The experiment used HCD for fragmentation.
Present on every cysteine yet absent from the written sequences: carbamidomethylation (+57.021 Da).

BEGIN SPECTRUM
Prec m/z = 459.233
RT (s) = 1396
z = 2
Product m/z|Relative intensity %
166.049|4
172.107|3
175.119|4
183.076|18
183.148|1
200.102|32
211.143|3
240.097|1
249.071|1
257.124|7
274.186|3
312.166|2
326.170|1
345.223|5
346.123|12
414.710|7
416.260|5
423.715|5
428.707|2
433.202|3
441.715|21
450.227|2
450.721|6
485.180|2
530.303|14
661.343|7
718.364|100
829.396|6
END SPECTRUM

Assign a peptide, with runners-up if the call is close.
1) AQGMNAAVR - confident

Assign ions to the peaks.
172.107: a2+, 175.119: y1+, 183.076: b2-NH3+, 200.102: b2+, 240.097: b3-NH3+, 257.124: b3+, 274.186: y2+, 345.223: y3+, 416.260: y4+, 423.715: y8++, 450.227: parent-H2O++, 450.721: parent-NH3++, 485.180: b5-NH3+, 530.303: y5+, 661.343: y6+, 718.364: y7+, 829.396: y8-NH3+